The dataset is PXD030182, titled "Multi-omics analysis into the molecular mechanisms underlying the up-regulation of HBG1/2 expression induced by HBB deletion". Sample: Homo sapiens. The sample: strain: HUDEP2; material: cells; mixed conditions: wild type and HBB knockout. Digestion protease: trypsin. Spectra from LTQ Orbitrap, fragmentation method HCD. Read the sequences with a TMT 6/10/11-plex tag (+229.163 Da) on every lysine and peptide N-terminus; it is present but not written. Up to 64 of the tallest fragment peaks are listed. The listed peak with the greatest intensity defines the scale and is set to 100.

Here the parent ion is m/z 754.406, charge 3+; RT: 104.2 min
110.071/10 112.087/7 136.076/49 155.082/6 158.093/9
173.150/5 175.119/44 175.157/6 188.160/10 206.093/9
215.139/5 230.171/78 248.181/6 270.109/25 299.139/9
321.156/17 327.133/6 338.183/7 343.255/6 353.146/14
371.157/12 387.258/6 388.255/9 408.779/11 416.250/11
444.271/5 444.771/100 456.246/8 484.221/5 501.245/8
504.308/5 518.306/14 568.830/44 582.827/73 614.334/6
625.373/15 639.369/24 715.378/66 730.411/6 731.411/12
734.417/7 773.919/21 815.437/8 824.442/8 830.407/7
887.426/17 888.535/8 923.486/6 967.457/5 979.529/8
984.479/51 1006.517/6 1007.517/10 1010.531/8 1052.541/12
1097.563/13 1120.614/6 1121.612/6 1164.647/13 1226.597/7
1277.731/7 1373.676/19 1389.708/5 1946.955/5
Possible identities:
1) WKDFELPGDTLYYR - 0.99
Explained intensity: 76% | Cleavages seen: 13 of 13 | Protein's organism: Homo sapiens | Stretches of unproven order: none
What each peak is: 112.087 imm. R-NH3, 136.076 imm. Y, 155.082 int PG, 158.093 y1-NH3, 175.119 y1, 215.139 int TL, 230.171 intact tag, 270.109 int PGD, 299.139 int YY-CO, 321.156 y2-NH3, 327.133 int YY, 338.183 y2, 371.157 int PGDT, 387.258 b2++, 388.255 a1, 416.250 b1, 444.771 b3++, 484.221 y3-NH3, 501.245 y3, 518.306 b4++, 582.827 b5++, 614.334 y4, 639.369 b6++, 715.378 y5, 773.919 b9++, 815.437 b10-H2O++, 824.442 b10++, 830.407 y6, 887.426 y7, 888.535 b3, 923.486 y13++, 967.457 y8-NH3, 984.479 y8, 1097.563 y9, 1164.647 b5, 1226.597 y10, 1277.731 b6, 1373.676 y11